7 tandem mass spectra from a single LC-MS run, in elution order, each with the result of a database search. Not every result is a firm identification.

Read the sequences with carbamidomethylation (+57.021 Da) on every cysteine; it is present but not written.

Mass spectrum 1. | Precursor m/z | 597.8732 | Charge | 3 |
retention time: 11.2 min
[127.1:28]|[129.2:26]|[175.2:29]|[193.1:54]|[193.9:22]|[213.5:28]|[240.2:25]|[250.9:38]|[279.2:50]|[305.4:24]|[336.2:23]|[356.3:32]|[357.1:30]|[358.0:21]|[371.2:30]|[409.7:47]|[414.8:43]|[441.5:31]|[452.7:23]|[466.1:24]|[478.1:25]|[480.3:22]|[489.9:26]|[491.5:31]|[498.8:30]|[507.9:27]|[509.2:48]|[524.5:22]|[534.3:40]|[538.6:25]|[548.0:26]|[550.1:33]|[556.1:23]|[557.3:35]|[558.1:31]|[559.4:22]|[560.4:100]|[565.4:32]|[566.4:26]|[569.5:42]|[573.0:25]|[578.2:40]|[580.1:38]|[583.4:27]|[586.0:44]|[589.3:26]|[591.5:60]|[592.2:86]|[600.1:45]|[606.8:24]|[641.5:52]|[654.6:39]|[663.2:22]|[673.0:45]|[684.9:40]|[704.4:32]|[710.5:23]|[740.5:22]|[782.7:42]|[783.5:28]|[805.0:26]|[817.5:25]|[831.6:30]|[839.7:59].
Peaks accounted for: no ion series assigned
First choice: unassigned
Observed mass: 1790.598 Da

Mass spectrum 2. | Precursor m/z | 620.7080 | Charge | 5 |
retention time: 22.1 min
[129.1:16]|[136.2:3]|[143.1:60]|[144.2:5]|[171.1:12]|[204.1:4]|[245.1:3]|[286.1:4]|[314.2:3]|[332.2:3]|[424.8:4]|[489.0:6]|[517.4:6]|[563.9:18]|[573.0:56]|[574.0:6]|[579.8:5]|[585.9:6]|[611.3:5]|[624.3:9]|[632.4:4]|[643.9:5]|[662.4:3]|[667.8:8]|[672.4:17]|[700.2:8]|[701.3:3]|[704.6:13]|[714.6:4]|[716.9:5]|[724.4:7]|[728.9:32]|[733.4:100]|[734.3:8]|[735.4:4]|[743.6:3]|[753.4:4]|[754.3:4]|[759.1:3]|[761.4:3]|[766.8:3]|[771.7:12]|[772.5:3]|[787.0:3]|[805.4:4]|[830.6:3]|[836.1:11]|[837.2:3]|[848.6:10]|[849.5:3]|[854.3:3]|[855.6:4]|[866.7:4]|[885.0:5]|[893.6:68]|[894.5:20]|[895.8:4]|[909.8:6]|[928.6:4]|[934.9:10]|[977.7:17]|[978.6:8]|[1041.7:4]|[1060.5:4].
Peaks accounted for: no ion series assigned
First choice: no peptide assigned
Observed mass: 3098.504 Da

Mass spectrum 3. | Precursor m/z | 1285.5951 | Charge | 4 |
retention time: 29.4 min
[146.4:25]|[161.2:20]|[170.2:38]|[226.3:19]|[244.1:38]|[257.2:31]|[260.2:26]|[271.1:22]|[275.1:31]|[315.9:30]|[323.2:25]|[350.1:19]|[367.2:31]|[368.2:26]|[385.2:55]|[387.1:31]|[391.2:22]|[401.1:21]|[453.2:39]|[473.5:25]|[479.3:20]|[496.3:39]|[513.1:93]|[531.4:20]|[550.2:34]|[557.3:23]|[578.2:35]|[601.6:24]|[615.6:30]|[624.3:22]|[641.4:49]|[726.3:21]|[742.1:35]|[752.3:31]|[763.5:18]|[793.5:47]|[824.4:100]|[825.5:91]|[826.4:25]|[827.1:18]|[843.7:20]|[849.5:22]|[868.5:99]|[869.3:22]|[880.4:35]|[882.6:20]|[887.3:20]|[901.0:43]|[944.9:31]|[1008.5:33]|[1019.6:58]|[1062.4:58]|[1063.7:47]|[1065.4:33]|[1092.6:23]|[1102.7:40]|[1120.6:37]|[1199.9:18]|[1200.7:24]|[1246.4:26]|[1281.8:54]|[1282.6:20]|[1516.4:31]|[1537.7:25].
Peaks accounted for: no ion series assigned
First choice: no peptide assigned
Observed mass: 5138.351 Da

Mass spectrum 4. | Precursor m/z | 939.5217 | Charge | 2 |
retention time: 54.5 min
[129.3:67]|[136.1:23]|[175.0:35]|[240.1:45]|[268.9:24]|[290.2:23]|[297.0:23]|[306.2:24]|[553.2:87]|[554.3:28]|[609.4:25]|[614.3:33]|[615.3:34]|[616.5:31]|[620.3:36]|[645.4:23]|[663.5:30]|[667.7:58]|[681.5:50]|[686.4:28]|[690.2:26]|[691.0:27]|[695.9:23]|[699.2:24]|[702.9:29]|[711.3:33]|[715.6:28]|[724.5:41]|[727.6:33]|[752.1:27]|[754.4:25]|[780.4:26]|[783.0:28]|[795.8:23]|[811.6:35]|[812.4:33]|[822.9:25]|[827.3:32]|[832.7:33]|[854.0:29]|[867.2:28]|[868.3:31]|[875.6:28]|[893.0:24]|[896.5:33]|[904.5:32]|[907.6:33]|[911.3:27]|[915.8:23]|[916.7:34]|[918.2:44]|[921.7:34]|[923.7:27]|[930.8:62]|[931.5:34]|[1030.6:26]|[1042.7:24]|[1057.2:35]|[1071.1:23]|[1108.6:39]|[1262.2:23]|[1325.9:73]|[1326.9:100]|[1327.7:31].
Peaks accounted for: no ion series assigned
First choice: no reliable match
Observed mass: 1877.029 Da

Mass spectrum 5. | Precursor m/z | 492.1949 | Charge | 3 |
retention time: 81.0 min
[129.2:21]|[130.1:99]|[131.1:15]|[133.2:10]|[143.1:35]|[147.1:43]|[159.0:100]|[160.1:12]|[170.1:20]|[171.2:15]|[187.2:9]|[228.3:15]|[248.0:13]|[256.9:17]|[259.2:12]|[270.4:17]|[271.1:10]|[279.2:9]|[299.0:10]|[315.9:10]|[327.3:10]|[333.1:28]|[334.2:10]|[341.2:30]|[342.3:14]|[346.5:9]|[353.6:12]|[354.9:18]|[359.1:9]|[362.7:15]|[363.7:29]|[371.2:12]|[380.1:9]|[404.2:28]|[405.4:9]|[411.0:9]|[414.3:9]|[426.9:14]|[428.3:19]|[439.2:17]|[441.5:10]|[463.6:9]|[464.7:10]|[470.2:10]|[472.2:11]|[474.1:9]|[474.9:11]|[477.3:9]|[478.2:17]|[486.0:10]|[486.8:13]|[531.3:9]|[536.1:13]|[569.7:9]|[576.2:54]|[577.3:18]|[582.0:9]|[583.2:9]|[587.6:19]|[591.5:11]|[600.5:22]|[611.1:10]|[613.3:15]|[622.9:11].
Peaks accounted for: no ion series assigned
First choice: no reliable match
Observed mass: 1473.563 Da

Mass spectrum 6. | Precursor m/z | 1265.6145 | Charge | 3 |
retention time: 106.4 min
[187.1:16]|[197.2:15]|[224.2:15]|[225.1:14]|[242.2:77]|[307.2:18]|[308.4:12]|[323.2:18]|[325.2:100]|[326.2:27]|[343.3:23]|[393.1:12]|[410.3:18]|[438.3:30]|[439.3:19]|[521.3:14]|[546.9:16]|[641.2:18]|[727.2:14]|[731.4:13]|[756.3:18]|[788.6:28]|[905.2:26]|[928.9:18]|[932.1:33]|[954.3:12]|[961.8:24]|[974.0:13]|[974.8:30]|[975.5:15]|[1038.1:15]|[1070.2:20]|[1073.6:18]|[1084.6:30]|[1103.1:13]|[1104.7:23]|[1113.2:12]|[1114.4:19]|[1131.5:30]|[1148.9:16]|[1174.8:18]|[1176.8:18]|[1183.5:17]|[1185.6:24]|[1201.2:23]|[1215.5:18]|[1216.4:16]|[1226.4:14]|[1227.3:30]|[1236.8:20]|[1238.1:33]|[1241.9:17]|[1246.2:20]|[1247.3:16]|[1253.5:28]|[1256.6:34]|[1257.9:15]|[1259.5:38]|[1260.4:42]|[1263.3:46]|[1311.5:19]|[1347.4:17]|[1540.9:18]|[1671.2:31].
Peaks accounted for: no ion series assigned
First choice: unidentified
Observed mass: 3793.822 Da

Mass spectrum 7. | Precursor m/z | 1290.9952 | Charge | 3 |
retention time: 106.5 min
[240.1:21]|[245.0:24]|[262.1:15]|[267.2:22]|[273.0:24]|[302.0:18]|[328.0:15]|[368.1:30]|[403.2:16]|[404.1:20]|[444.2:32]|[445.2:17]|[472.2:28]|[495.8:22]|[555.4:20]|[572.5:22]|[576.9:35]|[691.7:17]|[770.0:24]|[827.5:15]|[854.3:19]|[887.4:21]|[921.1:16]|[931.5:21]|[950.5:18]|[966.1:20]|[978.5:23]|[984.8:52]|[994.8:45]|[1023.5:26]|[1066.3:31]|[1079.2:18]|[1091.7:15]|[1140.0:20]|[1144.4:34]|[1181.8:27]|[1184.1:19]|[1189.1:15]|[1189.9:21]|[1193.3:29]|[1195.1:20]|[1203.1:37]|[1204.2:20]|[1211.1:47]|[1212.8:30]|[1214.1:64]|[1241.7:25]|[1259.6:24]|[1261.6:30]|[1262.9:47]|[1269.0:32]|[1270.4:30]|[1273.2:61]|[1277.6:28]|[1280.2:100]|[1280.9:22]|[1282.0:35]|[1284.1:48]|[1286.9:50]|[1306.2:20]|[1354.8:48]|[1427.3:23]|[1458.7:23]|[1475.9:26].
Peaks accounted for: no ion series assigned
First choice: no reliable match
Observed mass: 3869.964 Da

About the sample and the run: Sample source (organism): Methylorubrum extorquens PA1. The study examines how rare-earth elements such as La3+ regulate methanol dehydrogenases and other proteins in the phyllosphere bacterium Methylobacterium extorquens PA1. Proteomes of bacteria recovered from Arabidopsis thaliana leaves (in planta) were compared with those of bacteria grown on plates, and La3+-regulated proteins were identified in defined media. The sample: strain: PA1; material: bacterial cells; setting: in planta (Arabidopsis thaliana phyllosphere). The protease used was trypsin. Tandem mass spectra were obtained on Orbitrap Fusion by means of HCD fragmentation. Low-resolution MS/MS; allow 0.5 m/z on fragment masses.